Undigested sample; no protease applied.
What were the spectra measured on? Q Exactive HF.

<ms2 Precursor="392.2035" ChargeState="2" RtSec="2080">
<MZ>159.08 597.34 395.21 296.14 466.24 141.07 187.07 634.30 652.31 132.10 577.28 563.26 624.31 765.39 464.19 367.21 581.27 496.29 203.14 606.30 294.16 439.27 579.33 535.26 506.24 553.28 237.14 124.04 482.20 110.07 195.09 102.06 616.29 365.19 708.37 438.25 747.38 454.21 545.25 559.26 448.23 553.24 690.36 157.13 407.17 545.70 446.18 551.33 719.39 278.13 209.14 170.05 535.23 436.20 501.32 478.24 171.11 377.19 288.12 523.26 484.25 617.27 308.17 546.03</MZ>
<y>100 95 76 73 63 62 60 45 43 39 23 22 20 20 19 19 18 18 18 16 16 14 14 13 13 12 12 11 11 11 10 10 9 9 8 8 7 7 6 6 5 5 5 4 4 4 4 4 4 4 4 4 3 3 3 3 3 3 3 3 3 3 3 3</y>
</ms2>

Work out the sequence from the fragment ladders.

Precursor m/z = 392.2035, charge = 2+, neutral mass = 782.392 Da.

y series from the C-terminal end, starting value H2O + H+ (19.018):
y1 132.10: +113.08 = L/I
y2 203.14: +71.04 = A
y4 439.27: +236.13 = a gap that could be H + V
y5 496.29: +57.02 = G
y6 597.34: +101.05 = T
The last y ion falls 186.06 short of MH+, which corresponds to a gap that could be W, or A + D, or E + G

The b ladder begins at 1.007 (a proton) and is read from the N-terminus:
b? 187.07: +186.06 = a gap that could be W, or A + D, or E + G
b? 288.12: +101.05 = T
b? 482.20: +194.08 = a gap that could be G + H
b? 581.27: +99.07 = V
b? 652.31: +71.04 = A
Mass difference, last b ion to MH+ minus H2O: 113.08 = L/I

From b 482.20, y 439.27 and the neutral mass: 137.06 = H

These singly charged ions give only part of the sequence: [186.06]TGHVAL. Leu and Ile weigh the same, so both are written L.

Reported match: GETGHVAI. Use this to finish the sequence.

The gap of 186.06 is GE, calculated 186.064.
Calculated mass 782.392 Da; observed 782.392 Da.

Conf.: confident
Annotated peaks:
mz,ion
102.06,Imm-E
110.07,Imm-H
132.10,y1
159.08,a2
171.11,internal-VA
187.07,b2
195.09,internal-GH
203.14,y2
209.14,internal-HV-CO
237.14,internal-HV
278.13,internal-TGH-H2O
288.12,b3
294.16,internal-GHV
296.14,internal-TGH
308.17,internal-HVA
365.19,internal-GHVA
395.21,internal-TGHV
439.27,y4
454.21,a5
464.19,b5-H2O
482.20,b5
496.29,y5
553.28,a6
563.26,b6-H2O
579.33,y6-H2O
581.27,b6
597.34,y6
624.31,a7
634.30,b7-H2O
652.31,b7
708.37,y7-H2O